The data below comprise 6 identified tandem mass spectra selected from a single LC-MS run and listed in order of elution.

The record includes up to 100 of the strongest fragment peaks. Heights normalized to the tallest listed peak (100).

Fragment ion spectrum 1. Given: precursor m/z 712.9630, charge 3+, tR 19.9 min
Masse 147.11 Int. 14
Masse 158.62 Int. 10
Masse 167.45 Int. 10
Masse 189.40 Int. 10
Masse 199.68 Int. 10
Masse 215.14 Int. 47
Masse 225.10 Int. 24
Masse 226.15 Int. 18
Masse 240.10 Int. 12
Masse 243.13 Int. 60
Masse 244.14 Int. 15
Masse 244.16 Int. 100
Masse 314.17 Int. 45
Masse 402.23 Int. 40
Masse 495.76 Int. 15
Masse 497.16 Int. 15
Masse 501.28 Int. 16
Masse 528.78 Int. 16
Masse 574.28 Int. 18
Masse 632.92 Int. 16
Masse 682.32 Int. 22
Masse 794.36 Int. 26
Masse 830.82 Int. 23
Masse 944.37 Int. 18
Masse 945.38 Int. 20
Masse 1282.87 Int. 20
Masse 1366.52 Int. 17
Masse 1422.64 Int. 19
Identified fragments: y1 +K (147.11); y2 +P (244.16); y4 +SA (402.23); y6 +GD (574.28); y8 +GY (794.36); b2 +LE (243.13); b3 +A (314.17); y2-H2O (226.15); a2 (215.14); internal SH (225.10)
ID: LEAVSHASDM[+15.9949]HC[+45.9877]GYGDSAPK (prob. 90%)

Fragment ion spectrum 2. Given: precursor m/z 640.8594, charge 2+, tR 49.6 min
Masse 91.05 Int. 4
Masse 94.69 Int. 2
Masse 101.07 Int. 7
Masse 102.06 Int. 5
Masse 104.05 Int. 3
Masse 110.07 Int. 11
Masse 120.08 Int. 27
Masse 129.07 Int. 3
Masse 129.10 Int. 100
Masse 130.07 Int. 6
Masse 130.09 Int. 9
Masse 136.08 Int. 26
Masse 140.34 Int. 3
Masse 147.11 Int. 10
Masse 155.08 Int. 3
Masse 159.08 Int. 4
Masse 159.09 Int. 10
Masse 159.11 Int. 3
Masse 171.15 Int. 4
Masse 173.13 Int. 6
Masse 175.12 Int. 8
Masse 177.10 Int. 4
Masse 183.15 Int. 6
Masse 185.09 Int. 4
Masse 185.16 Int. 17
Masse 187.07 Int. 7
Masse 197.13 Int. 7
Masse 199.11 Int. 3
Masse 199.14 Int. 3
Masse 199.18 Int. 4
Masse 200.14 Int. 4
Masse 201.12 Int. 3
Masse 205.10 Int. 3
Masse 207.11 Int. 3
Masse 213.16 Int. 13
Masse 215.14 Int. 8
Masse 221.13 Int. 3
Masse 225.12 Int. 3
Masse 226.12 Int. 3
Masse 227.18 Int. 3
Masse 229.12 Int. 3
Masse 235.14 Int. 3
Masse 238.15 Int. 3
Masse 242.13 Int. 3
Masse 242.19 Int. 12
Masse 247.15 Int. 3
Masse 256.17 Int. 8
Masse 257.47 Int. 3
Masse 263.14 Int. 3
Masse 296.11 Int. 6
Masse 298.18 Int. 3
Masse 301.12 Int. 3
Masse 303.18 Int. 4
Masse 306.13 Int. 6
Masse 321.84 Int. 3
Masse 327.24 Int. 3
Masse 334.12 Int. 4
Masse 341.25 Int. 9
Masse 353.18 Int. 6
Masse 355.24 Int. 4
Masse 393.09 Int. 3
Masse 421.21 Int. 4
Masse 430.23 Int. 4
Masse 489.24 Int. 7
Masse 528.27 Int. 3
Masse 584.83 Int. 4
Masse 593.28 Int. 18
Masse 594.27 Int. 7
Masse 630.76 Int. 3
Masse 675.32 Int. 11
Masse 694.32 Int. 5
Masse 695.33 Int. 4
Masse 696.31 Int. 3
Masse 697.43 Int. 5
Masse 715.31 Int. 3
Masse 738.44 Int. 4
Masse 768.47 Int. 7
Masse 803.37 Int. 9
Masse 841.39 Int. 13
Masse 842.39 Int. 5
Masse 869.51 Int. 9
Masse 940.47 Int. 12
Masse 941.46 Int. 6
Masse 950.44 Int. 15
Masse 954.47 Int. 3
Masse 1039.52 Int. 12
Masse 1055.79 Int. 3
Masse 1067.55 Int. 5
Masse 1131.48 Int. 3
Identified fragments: y1 +K (147.11); y2 +C[+45.9877] (296.11); y5 +PSI (593.28); y7 +FT (841.39); y8 +V (940.47); y9 +V (1039.52); b2 +IK (242.19); b3 +V (341.25); y1-H2O (129.10); y1-NH3 (130.09); b7-NH3 (768.47); internal PSI (298.18); immonium F (120.08)
ID: IKVVFTPSIC[+45.9877]K (prob. 90%)

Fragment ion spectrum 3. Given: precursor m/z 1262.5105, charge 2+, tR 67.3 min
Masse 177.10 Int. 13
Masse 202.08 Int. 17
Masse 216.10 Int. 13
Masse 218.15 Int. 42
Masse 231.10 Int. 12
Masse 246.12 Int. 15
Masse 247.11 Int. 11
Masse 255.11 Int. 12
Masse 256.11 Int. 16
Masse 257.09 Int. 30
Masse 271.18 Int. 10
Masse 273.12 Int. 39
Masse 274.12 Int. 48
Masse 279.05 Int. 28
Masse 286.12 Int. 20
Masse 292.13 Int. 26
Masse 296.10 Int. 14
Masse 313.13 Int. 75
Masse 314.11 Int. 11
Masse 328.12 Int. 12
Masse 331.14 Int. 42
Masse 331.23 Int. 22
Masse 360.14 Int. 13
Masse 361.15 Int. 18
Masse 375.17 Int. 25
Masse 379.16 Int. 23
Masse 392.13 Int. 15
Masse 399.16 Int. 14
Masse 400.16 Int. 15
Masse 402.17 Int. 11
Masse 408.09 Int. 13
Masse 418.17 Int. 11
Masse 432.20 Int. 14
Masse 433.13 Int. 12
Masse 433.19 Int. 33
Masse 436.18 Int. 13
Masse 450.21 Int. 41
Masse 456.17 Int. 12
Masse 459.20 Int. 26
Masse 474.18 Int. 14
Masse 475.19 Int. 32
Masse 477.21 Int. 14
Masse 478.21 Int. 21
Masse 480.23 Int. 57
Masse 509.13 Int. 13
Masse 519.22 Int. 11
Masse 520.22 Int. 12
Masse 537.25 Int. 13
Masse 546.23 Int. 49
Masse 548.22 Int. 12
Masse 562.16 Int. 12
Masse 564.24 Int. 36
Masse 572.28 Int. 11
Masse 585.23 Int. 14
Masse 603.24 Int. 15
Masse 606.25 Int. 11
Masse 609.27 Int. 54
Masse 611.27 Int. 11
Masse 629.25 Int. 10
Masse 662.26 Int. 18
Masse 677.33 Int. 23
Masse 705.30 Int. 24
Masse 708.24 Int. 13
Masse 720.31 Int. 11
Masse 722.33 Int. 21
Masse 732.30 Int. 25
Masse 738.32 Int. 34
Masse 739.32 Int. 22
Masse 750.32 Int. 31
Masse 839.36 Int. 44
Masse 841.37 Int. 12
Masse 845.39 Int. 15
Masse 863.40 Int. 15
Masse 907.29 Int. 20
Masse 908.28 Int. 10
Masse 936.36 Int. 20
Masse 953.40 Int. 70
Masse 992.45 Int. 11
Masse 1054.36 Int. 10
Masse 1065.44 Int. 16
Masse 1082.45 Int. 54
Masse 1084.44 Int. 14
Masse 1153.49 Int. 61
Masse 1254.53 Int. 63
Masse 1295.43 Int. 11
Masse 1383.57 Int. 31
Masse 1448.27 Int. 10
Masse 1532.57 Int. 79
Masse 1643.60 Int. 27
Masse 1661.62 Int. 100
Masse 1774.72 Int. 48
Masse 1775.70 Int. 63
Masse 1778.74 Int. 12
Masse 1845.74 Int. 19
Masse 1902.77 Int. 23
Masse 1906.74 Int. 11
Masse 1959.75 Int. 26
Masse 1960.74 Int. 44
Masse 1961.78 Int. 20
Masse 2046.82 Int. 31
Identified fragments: y2 +AK (218.15); y3 +I (331.23); y4 +C[+45.9877] (480.23); y5 +E (609.27); y6 +E (738.32); y7 +T (839.36); y8 +N (953.40); y9 +E (1082.45); y10 +A (1153.49); y11 +T (1254.53); y12 +E (1383.57); y13 +C[+45.9877] (1532.57); y14 +E (1661.62); y15 +I (1774.72); y16 +A (1845.74); y17 +G (1902.77); y19 +SG (2046.82); b2 +WS (274.12); b3 +G (331.14); b4 +F (478.21); b8 (750.32); b9 +I (863.40); b10 +E (992.45); y6-H2O (720.31); y14-H2O (1643.60); b2-H2O (256.11); b3-H2O (313.13); b8-H2O (732.30); b9-H2O (845.39); a2 (246.12); a4 (450.21); a8 (722.33); internal SGG (202.08); internal NT (216.10); internal ET (231.10); internal SGGA (273.12); internal EC[+45.9877] (279.05); internal SGF (292.13); internal TEE (360.14); internal SGFS (379.16); internal IEC[+45.9877] (392.13); internal EC[+45.9877]E (408.09); internal ENTE (474.18); internal EC[+45.9877]ET (509.13)
ID: WSGFSGGAIEC[+45.9877]ETAENTEEC[+45.9877]IAK (prob. 90%)
Protein: Serotransferrin (TF, Q29443) | Position in protein: 380-402

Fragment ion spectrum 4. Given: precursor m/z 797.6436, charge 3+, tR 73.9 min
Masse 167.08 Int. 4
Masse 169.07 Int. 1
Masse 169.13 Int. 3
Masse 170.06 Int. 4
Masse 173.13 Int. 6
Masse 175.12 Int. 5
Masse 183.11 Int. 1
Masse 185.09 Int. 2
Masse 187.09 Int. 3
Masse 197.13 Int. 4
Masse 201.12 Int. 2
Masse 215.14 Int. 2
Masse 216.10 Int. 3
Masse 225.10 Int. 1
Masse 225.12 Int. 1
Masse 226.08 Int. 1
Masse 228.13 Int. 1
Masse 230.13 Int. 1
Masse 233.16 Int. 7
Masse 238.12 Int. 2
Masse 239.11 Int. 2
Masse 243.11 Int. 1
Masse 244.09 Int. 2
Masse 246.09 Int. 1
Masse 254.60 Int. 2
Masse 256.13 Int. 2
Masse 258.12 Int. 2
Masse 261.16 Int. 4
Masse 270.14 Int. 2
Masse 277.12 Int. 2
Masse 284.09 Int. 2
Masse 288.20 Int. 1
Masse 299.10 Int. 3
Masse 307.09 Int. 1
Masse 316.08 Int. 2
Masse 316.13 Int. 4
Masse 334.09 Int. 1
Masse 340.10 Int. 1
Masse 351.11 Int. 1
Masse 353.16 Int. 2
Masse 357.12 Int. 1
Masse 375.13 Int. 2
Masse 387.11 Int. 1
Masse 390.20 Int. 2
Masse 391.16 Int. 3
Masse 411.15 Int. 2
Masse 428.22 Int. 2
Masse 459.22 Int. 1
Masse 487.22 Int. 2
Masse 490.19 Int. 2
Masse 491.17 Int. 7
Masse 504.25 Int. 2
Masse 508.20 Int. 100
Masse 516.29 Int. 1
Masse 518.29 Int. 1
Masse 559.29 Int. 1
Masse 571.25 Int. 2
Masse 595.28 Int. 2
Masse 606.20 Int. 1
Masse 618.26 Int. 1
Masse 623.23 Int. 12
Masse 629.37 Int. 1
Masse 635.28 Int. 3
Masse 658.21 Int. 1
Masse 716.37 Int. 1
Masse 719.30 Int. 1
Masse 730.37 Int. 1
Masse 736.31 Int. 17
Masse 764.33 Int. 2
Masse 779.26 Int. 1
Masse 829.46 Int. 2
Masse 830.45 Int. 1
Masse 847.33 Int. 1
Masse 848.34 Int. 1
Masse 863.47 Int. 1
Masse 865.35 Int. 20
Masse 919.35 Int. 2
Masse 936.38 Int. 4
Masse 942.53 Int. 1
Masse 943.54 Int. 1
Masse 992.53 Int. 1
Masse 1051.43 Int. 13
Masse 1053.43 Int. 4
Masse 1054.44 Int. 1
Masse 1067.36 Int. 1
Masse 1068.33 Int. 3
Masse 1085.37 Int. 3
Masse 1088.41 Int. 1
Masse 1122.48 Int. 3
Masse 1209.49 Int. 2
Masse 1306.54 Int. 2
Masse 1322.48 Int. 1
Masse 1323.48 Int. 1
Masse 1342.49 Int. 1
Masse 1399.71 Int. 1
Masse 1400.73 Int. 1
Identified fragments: y1 +R (175.12); y3 +SC[+45.9877] (411.15); y4 +P (508.20); y4²⁺ (254.60); y5 +D (623.23); y6 +I (736.31); y7 +E (865.35); y8 +W (1051.43); y9 +A (1122.48); y10 +S (1209.49); b2 +LF (261.16); b3 +E (390.20); b4 +N (504.25); b5 +M (635.28); b6 +E (764.33); b8 +GD (936.38); b9 +C[+45.9877] (1085.37); y2-NH3 (307.09); y4-H2O (490.19); y4-NH3 (491.17); y4-NH3²⁺ (246.09); y5-NH3 (606.20); b4-NH3 (487.22); b5-NH3 (618.26); b8-NH3 (919.35); b9-H2O (1067.36); b9-NH3 (1068.33); b12-H2O (1322.48); a2 (233.16); internal PS-H2O (167.08); internal PS (185.09); internal EN-H2O (226.08); internal AW-CO (230.13); internal PSA-H2O (238.12); internal EN (244.09); internal PSA (256.13); internal AW (258.12); internal FE (277.12); internal C[+45.9877]PS-H2O (316.08); internal WE (316.13); internal C[+45.9877]PS (334.09); internal ENM-H2O (357.12); internal ENM (375.13); internal FEN (391.16); internal PSAWE (571.25); b12-H2O M+1 (1323.48)
ID: LFENMEGDC[+45.9877]PSAWEIDPSC[+45.9877]R (prob. 90%)

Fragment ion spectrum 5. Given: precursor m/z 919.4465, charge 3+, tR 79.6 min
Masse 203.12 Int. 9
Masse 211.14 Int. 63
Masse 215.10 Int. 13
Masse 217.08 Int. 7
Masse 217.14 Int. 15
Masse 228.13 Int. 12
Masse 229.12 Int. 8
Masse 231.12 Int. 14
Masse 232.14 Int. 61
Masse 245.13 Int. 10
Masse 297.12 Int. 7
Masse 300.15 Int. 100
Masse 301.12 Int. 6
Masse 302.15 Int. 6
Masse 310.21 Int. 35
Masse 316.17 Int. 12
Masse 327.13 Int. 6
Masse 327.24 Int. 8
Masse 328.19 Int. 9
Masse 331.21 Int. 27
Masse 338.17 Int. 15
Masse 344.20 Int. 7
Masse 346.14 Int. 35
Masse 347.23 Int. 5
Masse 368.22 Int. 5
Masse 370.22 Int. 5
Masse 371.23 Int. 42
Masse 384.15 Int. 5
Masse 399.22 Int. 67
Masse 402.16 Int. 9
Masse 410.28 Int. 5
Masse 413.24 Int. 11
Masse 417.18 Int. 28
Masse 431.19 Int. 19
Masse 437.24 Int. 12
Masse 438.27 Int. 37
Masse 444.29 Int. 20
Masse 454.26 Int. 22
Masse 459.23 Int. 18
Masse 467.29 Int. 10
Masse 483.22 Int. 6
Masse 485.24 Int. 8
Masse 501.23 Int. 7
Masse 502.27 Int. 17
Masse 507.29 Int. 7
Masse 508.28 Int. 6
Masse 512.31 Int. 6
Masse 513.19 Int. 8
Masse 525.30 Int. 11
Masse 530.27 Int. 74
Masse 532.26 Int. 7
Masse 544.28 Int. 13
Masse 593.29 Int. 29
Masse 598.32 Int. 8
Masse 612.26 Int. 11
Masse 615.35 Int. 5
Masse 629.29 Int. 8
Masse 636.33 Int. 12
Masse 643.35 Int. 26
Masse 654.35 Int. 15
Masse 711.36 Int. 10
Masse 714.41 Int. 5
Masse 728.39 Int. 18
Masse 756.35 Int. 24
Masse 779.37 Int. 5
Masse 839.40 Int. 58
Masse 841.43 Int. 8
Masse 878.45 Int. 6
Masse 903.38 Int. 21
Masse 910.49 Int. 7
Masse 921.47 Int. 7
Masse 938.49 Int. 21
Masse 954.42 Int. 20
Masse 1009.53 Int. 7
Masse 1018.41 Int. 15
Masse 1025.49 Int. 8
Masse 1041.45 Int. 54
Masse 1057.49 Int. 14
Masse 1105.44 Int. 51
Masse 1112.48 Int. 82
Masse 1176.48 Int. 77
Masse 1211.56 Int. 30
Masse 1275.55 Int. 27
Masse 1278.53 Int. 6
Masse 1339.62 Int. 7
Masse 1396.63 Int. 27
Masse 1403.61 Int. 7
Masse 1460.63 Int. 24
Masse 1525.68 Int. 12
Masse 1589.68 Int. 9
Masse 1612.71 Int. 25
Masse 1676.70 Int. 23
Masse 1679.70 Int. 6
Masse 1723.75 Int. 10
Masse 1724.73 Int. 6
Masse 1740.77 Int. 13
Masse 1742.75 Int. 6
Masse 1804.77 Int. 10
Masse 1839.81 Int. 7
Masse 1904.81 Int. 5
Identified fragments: y2 +GR (232.14); y3 +V (331.21); y4 +L (444.29); y5 +C[+45.9877] (593.29); y6 +Y (756.35); y7 +M[+15.9949] (903.38); y8 +D (1018.41); y9 +S (1105.44); y10 +A (1176.48); y11 +V (1275.55); y12 +Q (1403.61); y13 +G (1460.63); y14 +E (1589.68); y15 +S (1676.70); y16 +Q (1804.77); y19²⁺ +PLV (1057.49); b3 +ALD (300.15); b4 +V (399.22); b5 +M (530.27); b6 +I (643.35); y8-CH4SO (954.42); y9-CH4SO (1041.45); y10-CH4SO (1112.48); y11-CH4SO (1211.56); y12-CH4SO (1339.62); y13-CH4SO (1396.63); y14-CH4SO (1525.68); y15-CH4SO (1612.71); y16-CH4SO (1740.77); y19-CH4SO²⁺ (1025.49); a4 (371.23); a5 (502.27); a6 (615.35); internal PLV (310.21); internal LDV (328.19); internal VMI (344.20); internal DVM (346.14); internal QSEG (402.16); internal PLVQ (438.27); internal LDVM (459.23); internal PLVQS (525.30); internal PLVQSE (654.35)
ID: ALDVMIPLVQSEGQVASDM[+15.9949]YC[+45.9877]LVGR (prob. 90%)
Protein: mitogen-activated protein kinase kinase kinase (MAP3K5, A0A8C0M897) | Position in protein: 363-387

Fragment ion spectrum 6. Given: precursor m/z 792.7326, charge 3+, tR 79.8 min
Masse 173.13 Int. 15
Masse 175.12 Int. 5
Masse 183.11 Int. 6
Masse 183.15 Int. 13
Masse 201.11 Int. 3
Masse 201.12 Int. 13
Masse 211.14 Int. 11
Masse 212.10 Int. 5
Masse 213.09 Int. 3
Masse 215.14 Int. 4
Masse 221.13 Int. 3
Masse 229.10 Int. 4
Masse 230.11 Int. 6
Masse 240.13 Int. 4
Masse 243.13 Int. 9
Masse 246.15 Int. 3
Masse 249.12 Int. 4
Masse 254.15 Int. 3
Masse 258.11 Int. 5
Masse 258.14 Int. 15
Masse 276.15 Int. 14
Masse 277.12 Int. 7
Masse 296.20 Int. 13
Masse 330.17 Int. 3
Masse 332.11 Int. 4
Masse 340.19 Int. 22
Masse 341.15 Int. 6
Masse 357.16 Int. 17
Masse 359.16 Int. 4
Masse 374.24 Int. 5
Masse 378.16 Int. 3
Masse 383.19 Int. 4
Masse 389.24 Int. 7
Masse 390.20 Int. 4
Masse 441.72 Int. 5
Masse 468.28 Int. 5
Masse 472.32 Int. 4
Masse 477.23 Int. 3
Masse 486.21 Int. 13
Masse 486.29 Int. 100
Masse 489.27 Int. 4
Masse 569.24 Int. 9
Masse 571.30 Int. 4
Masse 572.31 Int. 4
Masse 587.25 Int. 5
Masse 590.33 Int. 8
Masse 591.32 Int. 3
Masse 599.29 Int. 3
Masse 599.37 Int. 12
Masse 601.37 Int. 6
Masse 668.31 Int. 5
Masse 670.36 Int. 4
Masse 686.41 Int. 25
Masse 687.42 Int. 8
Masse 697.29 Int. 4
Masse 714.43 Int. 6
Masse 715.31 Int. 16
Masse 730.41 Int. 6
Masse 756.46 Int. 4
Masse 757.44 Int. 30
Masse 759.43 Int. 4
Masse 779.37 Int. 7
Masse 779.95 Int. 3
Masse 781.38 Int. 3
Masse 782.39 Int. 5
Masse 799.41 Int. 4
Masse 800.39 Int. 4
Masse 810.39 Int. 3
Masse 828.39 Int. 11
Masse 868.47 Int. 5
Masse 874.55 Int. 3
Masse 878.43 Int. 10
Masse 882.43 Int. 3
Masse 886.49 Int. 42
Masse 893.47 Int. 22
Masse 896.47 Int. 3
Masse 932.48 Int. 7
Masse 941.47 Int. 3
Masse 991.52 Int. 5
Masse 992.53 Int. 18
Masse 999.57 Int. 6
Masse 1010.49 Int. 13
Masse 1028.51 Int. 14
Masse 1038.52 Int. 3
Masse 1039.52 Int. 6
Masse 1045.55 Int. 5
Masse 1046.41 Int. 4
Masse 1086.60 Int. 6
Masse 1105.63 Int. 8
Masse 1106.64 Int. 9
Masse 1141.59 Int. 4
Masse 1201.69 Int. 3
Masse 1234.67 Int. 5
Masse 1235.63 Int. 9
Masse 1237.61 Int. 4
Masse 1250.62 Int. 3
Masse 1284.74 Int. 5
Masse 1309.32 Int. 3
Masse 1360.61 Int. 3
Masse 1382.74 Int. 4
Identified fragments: y2 +EK (276.15); y3 +L (389.24); y4 +P (486.29); y5 +L (599.37); y6 +S (686.41); y7 +A (757.44); y8 +E (886.49); y9 +I (999.57); y10 +S (1086.60); b2 +LS (201.12); b6 (670.36); b7 +E (799.41); b9 +TQ (1028.51); b10 +L (1141.59); y2-H2O (258.14); y4-H2O (468.28); y8-H2O (868.47); b2-H2O (183.11); b3-H2O (296.20); b7-H2O (781.38); b8-H2O (882.43); b9-H2O (1010.49); b12-NH3 (1360.61); a2 (173.13); internal LP-CO (183.15); internal PM-CO (201.11); internal LP (211.14); internal TQ-H2O (212.10); internal IE-CO (215.14); internal PM (229.10); internal TQ (230.11); internal IE (243.13); internal QE (258.11); internal SIE (330.17); internal PLE (340.19); internal PMQ (357.16); internal PMQET (587.25); internal PMQETQ (715.31)
ID: LSLPMQETQLC[+45.9877]SIEASLPLEK (prob. 90%)
Protein: Golgin A3 (GOLGA3, A0A8C0PBI3) | Position in protein: 120-140

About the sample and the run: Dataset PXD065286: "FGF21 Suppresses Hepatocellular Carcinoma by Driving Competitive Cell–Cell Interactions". Source species: Canis lupus familiaris. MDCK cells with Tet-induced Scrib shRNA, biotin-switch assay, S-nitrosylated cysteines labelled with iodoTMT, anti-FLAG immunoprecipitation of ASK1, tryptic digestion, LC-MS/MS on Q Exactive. Sample conditions: strain: MDCK; material: cells; genotype: FLAG-tagged ASK1 stable expression with tetracycline-inducible Scrib shRNA; extract: biotin switch, anti-FLAG immunoprecipitation of ASK1, trypsin digest. Peptides were generated by digestion with trypsin. MS instrument: Q Exactive.